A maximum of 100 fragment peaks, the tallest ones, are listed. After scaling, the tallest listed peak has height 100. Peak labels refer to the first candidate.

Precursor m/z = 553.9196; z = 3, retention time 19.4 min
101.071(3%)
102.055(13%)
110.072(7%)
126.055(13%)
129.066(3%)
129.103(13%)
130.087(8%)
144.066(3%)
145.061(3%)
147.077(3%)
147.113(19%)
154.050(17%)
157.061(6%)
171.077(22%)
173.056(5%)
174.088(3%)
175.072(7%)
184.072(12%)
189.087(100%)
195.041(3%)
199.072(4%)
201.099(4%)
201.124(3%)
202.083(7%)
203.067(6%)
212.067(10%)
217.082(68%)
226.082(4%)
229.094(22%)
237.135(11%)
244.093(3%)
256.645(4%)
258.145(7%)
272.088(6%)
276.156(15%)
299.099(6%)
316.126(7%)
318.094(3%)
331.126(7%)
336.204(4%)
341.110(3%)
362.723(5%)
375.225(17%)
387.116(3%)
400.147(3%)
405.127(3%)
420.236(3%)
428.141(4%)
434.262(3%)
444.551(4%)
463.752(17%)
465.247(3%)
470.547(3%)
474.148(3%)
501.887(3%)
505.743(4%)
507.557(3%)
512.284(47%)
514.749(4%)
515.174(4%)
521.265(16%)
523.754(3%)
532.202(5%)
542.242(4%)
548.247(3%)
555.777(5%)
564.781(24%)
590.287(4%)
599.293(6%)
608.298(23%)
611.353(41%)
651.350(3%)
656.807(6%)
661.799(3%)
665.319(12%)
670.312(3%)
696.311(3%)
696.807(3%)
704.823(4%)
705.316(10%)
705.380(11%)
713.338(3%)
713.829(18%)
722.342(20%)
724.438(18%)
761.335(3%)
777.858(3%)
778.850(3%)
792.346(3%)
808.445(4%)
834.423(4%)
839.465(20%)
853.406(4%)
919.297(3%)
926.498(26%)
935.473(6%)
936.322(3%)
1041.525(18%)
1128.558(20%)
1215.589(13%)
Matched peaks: 147.113 = y1+ +K | 276.156 = y2+ +E | 375.225 = y3+ +V | 512.284 = y4+ +H | 256.645 = y4++ | 611.353 = y5+ +V | 724.438 = y6+ +I | 362.723 = y6++ | 839.465 = y7+ +D | 420.236 = y7++ | 926.498 = y8+ +S | 463.752 = y8++ | 1041.525 = y9+ +N(deam) | 521.265 = y9++ | 1128.558 = y10+ +S | 564.781 = y10++ | 1215.589 = y11+ +S | 608.298 = y11++ | 665.319 = y12++ +N | 722.342 = y13++ +N | 217.082 = b2+ +SE | 331.126 = b3+ +N | 532.202 = b5+ +NS | 936.322 = b9+ | 129.103 = y1-H2O+ | 130.087 = y1-NH3+ | 258.145 = y2-H2O+ | 555.777 = y10-H2O++ | 599.293 = y11-H2O++ | 656.807 = y12-NH3++ | 713.338 = y13-H2O++ | 713.829 = y13-NH3++ | 777.858 = y14-H2O++ | 199.072 = b2-H2O+ | 428.141 = b4-NH3+ | 515.174 = b5-NH3+ | 919.297 = b9-NH3+ | 189.087 = a2+ | 548.247 = prec-NH3+++ | 147.077 = SS-CO internal | 157.061 = SS-H2O internal | 174.088 = NS-CO internal | 175.072 = SS internal | 184.072 = NS-H2O internal | 201.099 = NN-CO internal | 202.083 = NS internal | 203.067 = SN(deam) internal | 226.082 = EN-H2O internal | 229.094 = NN internal | 237.135 = VH internal | 244.093 = EN internal | 316.126 = NNS internal | 318.094 = N(deam)SD internal | 336.204 = VHV internal | 405.127 = SN(deam)SD internal | 465.247 = DIVH internal | 102.055 = imm(E) | 110.072 = imm(H)
Proposed peptide: SENNSSN(deam)SDIVHVEK (99%)
Mods: deamidation on N7
Molecular formula: C66H106N20O30
Theoretical neutral mass: 1658.7384 Da
Mass error: -0.8 ppm
Bond coverage: 13 of 14
Protein match: Bcl-2-like protein 13 (BCL2L13, Q9BXK5)
Protein's organism: Homo sapiens
Observed mass: 1658.737 Da

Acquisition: This sample is of Homo sapiens origin. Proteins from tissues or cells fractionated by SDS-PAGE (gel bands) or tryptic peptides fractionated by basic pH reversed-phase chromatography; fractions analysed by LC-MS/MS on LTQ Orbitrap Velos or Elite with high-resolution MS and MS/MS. Recorded for this sample: clinical group: histologically normal; time: adult; material: adrenal gland; extract: basic reversed-phase peptide fractionation; method: basic reversed-phase fractionation, LTQ Orbitrap Velos; fraction: 32. Proteolysis: trypsin. Which fragmentation method? HCD.